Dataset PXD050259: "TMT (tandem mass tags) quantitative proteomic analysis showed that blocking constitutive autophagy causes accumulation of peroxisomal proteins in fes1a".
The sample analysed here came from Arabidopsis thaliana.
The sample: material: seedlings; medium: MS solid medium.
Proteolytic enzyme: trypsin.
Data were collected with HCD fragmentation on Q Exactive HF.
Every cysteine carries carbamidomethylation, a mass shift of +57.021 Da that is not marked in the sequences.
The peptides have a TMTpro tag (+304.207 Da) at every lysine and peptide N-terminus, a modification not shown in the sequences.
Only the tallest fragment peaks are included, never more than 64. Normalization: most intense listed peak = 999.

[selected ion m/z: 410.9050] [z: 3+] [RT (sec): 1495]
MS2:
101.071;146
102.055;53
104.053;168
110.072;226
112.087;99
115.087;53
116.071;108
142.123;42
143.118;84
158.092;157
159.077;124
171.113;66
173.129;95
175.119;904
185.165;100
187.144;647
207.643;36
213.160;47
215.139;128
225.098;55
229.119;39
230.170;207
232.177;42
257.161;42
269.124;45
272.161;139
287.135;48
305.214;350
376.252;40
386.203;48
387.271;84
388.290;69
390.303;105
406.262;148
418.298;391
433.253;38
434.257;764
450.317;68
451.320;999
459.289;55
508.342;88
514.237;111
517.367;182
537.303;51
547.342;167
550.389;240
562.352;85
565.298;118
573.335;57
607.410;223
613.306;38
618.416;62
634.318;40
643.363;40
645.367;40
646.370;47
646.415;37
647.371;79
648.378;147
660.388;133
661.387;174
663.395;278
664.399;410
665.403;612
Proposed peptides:
* IVTVSHDR	very likely, 90%
Theoretical neutral mass: 1229.7053 Da
Precursor error: -9.8 ppm
Intensity explained: 25%
Bonds covered: 5 of 7
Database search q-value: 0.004
Order not shown by the fragments: S5-D7
Fragment ions: 110.07 immonium H | 112.09 immonium R-NH3 | 158.09 y1-NH3 | 175.12 y1 | 305.21 intact tag | 390.30 a1 | 418.30 b1 | 514.24 y4 | 517.37 b2 | 613.31 y5 | 618.42 b3